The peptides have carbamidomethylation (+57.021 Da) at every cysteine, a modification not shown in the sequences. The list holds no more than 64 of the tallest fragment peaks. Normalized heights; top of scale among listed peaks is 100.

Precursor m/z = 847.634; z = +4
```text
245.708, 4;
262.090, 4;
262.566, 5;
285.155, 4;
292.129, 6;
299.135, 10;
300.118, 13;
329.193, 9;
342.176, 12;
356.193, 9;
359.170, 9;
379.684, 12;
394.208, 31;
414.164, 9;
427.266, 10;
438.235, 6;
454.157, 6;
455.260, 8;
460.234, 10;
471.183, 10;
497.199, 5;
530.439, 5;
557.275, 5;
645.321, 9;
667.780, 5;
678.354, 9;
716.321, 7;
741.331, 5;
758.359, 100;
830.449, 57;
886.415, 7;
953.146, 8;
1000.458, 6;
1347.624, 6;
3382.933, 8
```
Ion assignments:
758.359,y7
300.118,internal GEP(ox)
379.684,y7++
299.135,internal P(ox)GQ
471.183,internal P(ox)GENG
460.234,y4
329.193,y3
645.321,y6
414.164,internal P(ox)GEN
356.193,internal GP(ox)KG
886.415,y9
1000.458,y10
292.129,b3
1347.624,b15
741.331,y7-NH3
Best match: GFSGLDGAKGDTGP(ox)AGP(ox)KGEP(ox)GSP(ox)GENGAP(ox)GQMGPR (confidence 30%)
Neutral mass: 3386.507 Da

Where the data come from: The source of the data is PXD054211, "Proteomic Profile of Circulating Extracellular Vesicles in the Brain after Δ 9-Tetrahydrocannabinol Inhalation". Source organism: Rattus norvegicus. Sample details: strain: Wistar; material: cerebrospinal fluid extracellular vesicles; extract: size-exclusion EV isolation, RIPA lysis, tryptic digest. enzyme=trypsin. Source instrument: Q Exactive HF-X.